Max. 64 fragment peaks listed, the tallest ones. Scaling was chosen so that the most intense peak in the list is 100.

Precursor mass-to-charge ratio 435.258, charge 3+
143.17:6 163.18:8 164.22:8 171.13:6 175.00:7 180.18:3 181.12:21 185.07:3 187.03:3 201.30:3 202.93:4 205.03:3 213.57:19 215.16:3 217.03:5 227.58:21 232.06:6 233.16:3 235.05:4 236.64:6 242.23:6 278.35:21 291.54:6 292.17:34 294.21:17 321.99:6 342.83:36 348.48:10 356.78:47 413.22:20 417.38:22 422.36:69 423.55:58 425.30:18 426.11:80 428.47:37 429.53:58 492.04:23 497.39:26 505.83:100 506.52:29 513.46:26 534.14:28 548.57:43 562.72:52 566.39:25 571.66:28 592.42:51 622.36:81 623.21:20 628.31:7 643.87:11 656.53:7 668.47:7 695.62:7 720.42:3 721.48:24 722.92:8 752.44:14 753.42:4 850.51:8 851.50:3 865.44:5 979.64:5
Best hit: R[Label:13C(6)]R[Label:13C(6)]EEEGLQLR[Label:13C(6)] (50%) / R[Label:13C(6)]R[Label:13C(6)]EEEGIQLR[Label:13C(6)] (50%)
These differ only by I and L, which have the same mass.
Neutral mass: 1302.752 Da
Ions assigned (first sequence):
163.18: y1-18 or b2^2+
164.22: y1-17
181.12: y1
227.58: b3^2+
292.17: b4^2+
294.21: y2
356.78: b5^2+
422.36: y3
426.11: y7^2+
429.53: prec-18^3+
505.83: b8^2+
562.72: b9^2+
566.39: b4-17
571.66: y9^2+
592.42: y5
721.48: y6
850.51: y7
851.50: y7 13C
979.64: y8

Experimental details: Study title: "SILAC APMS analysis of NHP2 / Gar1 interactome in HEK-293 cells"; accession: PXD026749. The sample analysed here came from Homo sapiens. Experimental condition: strain: HEK293 Flp-In T-REx; material: GFP-Trap immunoprecipitate from whole-cell extract; treatment: doxycycline induction of GFP-tagged bait; time: 3 h induction; extract: SDS-PAGE gel slices, in-gel trypsin digest; mixed silac conditions: parental control cells (light), GFP-NHP2 (medium), GFP-GAR1 (heavy). Proteolytic enzyme: trypsin. The instrument was LTQ Orbitrap Elite. MS2 resolution: low (0.5 m/z tolerance).